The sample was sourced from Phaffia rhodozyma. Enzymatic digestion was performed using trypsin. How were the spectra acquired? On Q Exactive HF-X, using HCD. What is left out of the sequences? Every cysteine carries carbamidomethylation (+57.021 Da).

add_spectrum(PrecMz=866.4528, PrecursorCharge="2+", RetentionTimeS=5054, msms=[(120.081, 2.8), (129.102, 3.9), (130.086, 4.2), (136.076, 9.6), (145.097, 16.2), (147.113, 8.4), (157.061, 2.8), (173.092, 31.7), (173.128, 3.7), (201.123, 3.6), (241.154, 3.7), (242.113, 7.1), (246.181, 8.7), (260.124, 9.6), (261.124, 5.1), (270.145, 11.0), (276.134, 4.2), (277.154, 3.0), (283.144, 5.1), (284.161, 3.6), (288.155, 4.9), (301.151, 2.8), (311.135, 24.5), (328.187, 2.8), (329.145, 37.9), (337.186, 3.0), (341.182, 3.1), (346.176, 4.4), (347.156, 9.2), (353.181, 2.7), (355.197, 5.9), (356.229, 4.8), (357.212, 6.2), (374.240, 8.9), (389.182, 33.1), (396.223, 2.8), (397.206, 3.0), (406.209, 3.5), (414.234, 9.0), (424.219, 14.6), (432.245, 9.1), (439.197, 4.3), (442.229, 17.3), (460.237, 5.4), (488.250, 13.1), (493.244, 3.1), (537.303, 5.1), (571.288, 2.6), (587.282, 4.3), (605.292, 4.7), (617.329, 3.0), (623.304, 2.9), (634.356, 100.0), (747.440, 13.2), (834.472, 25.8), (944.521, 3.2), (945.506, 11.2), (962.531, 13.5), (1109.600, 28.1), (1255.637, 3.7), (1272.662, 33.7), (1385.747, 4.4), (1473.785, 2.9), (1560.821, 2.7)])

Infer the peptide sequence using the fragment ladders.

The precursor ion (m/z 866.4528, charge 2+) has a neutral mass of 1730.891 Da.

The y-ion series, read from the C-terminus, with a start of 19.018 (water plus a proton):
y1 147.113: +128.095 = K
y2 246.181: +99.068 = V
y3 374.240: +128.059 = Q
y4 537.303: +163.063 = Y
y5 634.356: +97.053 = P
y6 747.440: +113.084 = L/I
y7 834.472: +87.032 = S
y8 962.531: +128.059 = Q
y9 1109.600: +147.069 = F
y10 1272.662: +163.062 = Y
y11 1385.747: +113.085 = L/I
Whole peptide (MH+) minus the last y ion: 346.15 = unidentified residues

The b ladder begins at 1.007 (a proton) and is read from the N-terminus:
b2 173.092: +172.085 = tentatively A + T, order unknown
b3 260.124: +87.032 = S
b4 347.156: +87.032 = S
b5 460.237: +113.081 = L/I
b6 623.304: +163.067 = Y

Partial sequence: <172.085>SSLYFQSLPYQVK. Each L may be isoleucine.

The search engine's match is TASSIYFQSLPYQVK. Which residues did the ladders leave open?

172.085 Da is TA, whose residues add up to 172.085.
The peptide's calculated mass is 1730.888 Da.

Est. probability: 99%
What each peak is:
120.081 → imm F
129.102 → y1-H2O
130.086 → y1-NH3
136.076 → imm Y
145.097 → a2
147.113 → y1
173.092 → b2
173.128 → int(SI-CO)
201.123 → int(SI)
242.113 → b3-H2O
246.181 → y2
260.124 → b3
261.124 → int(PY)
270.145 → int(SSI-H2O)
276.134 → int(FQ)
277.154 → int(IY)
288.155 → int(SSI)
329.145 → b4-H2O
347.156 → b4
356.229 → y3-H2O
357.212 → y3-NH3
374.240 → y3
389.182 → int(PYQ)
432.245 → a5
439.197 → int(YFQ)
442.229 → b5-H2O
460.237 → b5
488.250 → int(PYQV)
537.303 → y4
605.292 → b6-H2O
617.329 → y5-NH3
623.304 → b6
634.356 → y5
747.440 → y6
834.472 → y7
944.521 → y8-H2O
945.506 → y8-NH3
962.531 → y8
1109.600 → y9
1255.637 → y10-NH3
1272.662 → y10
1385.747 → y11